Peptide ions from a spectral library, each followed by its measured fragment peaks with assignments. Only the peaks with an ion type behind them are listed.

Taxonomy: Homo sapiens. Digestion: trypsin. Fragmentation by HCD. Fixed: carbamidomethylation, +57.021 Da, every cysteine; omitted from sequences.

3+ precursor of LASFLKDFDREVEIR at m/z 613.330
(120.081 46) immonium F
(157.133 56) a2+
(159.077 4) AS internal
(175.119 15) y1+
(185.128 44) b2+
(207.112 22) SF-CO internal
(235.107 8) SF internal
(254.150 9) b3-H2O+
(272.159 13) b3+
(288.202 52) y2+
(401.230 17) y6++
(522.945 5) y12+++
(523.278 10) y8-H2O++
(532.278 30) y8++
(551.955 39) y13+++
(575.635 33) y14+++
(589.791 18) y9++
(607.325 8) p-H2O+++
(653.838 45) y10++
(710.381 47) y11++
(775.895 7) b13++
(776.394 8) b13++ isotope
(783.916 25) y12++
(784.416 29) y12++ isotope
(827.431 100) y13++
(862.951 39) y14++
Certainty: almost certain

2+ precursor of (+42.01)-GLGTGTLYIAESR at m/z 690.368
(136.076 29) immonium Y
(143.118 11) LG-CO internal
(158.093 10) y1-NH3+
(171.113 11) LG internal
(175.119 38) y1+
(242.150 9) a3+
(245.125 10) y2-NH3+
(262.151 83) y2+
(391.194 8) y3+
(462.232 24) y4+
(575.314 31) y5+
(681.363 28) p-H2O++
(681.863 29) p-H2O++ isotope
(738.380 54) y6+
(851.466 25) y7+
(918.501 10) b9+
(952.519 13) y8+
(1009.532 26) y9+
(1090.585 10) a11+
(1110.583 10) y10+
(1118.586 33) b11+
(1167.602 42) y11+
(1280.687 100) y12+
Certainty: highly likely

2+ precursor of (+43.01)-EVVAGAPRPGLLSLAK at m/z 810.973
(129.102 36) y1-H2O+
(130.086 25) y1-NH3+
(147.113 41) y1+
(173.056 57) b1+
(201.124 20) y2-NH3+
(218.150 29) y2+
(272.124 100) b2+
(331.235 10) y3+
(371.192 63) b3+
(418.265 12) y4+
(442.229 14) b4+
(499.252 21) b5+
(675.421 14) y14++
(675.917 17) y14++ isotope
(724.952 14) y15++
(725.453 15) y15++ isotope
(1051.660 48) y10+
(1122.697 12) y11+
(1179.727 37) y12+
(1250.763 51) y13+
(1290.719 11) b13+
(1349.833 18) y14+
(1403.794 17) b14+
(1474.839 14) b15+
Certainty: almost certain

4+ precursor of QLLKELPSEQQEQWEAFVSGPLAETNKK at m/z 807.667
(101.071 25) a1+
(102.055 19) immonium E
(120.081 65) immonium F
(129.102 22) y1-H2O+
(147.113 11) y1+
(159.091 28) immonium W
(214.154 27) a2+
(240.097 22) EQ-H2O internal
(242.149 16) b2+
(258.107 17) EQ internal
(387.165 15) WEA internal
(442.191 19) PSEQ internal
(450.759 23) y8++
(479.272 14) y9++
(490.299 17) y4+
(522.786 24) y10++
(570.250 12) PSEQQ internal
(572.323 12) y11++
(574.817 17) b10-H2O++
(595.351 12) b5-NH3+
(619.337 15) y5+
(645.852 18) y12++
(681.374 24) y13++
(690.376 30) y6+
(707.446 16) b6-H2O+
(708.428 57) b6-NH3+
(725.456 36) b6+
(745.893 28) y14++
(767.396 12) b13-H2O++
(803.405 15) p-NH3++++
(838.932 41) y15++
(893.962 11) y16-H2O++
(894.455 19) y16-NH3++
(894.952 25) y16-NH3++ isotope
(900.511 39) y8+
(902.964 22) y16++
(957.534 46) y9+
(958.973 14) y17-NH3++
(960.481 12) b16-H2O++
(967.484 36) y17++
(1021.561 18) b9-NH3+
(1022.521 14) y18-H2O++
(1022.993 17) y18-NH3++
(1031.521 18) y18++
(1038.585 15) b9+
(1044.566 100) y10+
(1143.645 33) y11+
(1149.615 12) b10-NH3+
(1166.642 12) b10+
(1290.707 16) y12+
(1361.726 15) y13+
Certainty: almost certain

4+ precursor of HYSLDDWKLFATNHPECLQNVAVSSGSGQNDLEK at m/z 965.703
(110.071 23) immonium H
(129.102 16) y1-H2O+
(147.112 9) y1+
(186.123 7) NV-CO internal
(214.117 9) NV internal
(258.144 8) y2-H2O+
(273.134 15) a2+
(301.129 29) b2+
(561.255 7) y11++
(618.314 9) y5+
(731.295 26) b6+
(746.360 8) y6+
(786.026 18) b19+++
(786.362 30) y7-NH3+
(803.388 25) y7+
(824.044 54) b20+++
(857.069 20) b21+++
(857.401 54) b21+++ isotope
(864.904 9) b14++
(865.413 10) b14++ isotope
(880.740 16) b22+++
(890.422 22) y8+
(917.368 16) b7+
(947.439 56) y9+
(1016.470 7) y10-H2O+
(1034.470 53) y10+
(1103.494 9) y11-H2O+
(1104.483 8) y11-NH3+
(1114.508 9) b18++
(1121.503 100) y11+
(1178.539 20) b19++
(1220.571 45) y12+
(1235.572 18) b20++
(1236.064 39) b20++ isotope
(1285.093 8) b21++
(1285.588 13) b21++ isotope
(1291.608 50) y13+
(1320.630 14) b22++
Certainty: almost certain